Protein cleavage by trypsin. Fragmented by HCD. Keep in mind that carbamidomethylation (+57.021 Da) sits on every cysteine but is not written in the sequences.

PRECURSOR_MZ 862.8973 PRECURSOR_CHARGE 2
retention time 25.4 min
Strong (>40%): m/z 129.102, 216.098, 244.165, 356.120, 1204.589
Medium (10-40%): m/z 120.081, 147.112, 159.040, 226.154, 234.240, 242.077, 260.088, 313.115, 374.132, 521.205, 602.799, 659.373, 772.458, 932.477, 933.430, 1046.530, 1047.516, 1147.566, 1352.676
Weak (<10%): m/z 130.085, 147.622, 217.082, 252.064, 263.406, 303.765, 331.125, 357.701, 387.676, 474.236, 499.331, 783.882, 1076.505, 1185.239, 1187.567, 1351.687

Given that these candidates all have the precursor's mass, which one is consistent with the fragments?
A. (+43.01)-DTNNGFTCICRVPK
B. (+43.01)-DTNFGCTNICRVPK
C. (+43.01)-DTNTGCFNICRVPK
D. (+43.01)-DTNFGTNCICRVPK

(+43.01)-DTNFGTNCICRVPK, candidate D.

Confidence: 99%
Explained peaks: immonium F (120.081) | y1-H2O (129.102) | y1-NH3 (130.085) | y1 (147.112) | b1 (159.040) | int. TN (216.098) | y2-H2O (226.154) | b2-H2O (242.077) | y2 (244.165) | b2 (260.088) | b3-H2O (356.120) | b3 (374.132) | y4 (499.331) | b4 (521.205) | y10²⁺ (602.799) | y5 (659.373) | y6 (772.458) | y13²⁺ (783.882) | y7 (932.477) | y8 (1046.530) | y9 (1147.566) | y10-NH3 (1187.567) | y10 (1204.589) | y11 (1351.687)